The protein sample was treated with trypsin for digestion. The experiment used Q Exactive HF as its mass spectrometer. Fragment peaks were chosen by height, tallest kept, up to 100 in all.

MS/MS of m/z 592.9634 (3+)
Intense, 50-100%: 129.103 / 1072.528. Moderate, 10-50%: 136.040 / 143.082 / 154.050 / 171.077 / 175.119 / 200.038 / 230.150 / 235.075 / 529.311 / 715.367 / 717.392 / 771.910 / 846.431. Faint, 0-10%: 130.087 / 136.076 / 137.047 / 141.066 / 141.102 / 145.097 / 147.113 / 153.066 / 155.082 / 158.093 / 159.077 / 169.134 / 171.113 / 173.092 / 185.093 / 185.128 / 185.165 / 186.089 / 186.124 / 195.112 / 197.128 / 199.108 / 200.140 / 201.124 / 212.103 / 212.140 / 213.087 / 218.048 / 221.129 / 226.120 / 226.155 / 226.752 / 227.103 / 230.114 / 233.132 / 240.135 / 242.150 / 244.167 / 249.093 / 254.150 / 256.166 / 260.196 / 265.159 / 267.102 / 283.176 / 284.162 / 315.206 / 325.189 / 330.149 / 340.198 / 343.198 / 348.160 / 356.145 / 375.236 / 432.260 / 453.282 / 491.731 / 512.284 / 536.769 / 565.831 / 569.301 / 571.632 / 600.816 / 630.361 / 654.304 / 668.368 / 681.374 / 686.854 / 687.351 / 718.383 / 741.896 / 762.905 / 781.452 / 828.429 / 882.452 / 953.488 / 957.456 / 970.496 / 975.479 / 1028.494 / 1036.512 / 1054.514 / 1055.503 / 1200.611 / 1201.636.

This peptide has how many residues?
Residues: 17.

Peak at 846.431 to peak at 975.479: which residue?
Peak-to-peak difference 129.048; matches glutamate (E), residue mass 129.043.

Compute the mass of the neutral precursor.
1775.868 Da, i.e. (m/z − 1.00728) × 3.

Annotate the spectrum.
175.119: y(1)
375.236: y(3)
432.260: y(4)
529.311: y(5)
265.159: y(5)^2
630.361: y(6)
717.392: y(7)
846.431: y(8)
975.479: y(9)
1072.528: y(10)
536.769: y(10)^2
1200.611: y(11)
600.816: y(11)^2
686.854: y(13)^2
715.367: y(14)^2
771.910: y(15)^2
235.075: b(2)
348.160: b(3)
158.093: y(1)-NH3
512.284: y(5)-NH3
828.429: y(8)-H2O
957.456: y(9)-H2O
1054.514: y(10)-H2O
1055.503: y(10)-NH3
762.905: y(15)-H2O^2
171.077: b(2)-CH4SO
284.162: b(3)-CH4SO
330.149: b(3)-H2O
687.351: b(7)-H2O
571.632: parent-CH4SO^3
145.097: int(AT-CO)
155.082: int(PG)
171.113: int(LG)
173.092: int(AT)
199.108: int(TP)
201.124: int(SL)
212.103: int(GAT-H2O)
212.140: int(TK-H2O)
226.155: int(KP)
227.103: int(PE)
230.114: int(GAT)
230.150: int(TK)
242.150: int(LGA)
343.198: int(LGAT)
356.145: int(PEE)

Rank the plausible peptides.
{"SM(ox)LGATKPEESTPGSLR": "confident, 99%"}

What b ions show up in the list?
b2 and b3.

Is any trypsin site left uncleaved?
Missed cleavages: none.

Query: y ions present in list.
y1, y3, y4, y5, y6, y7, y8, y9, y10, y11, y13, y14 and y15.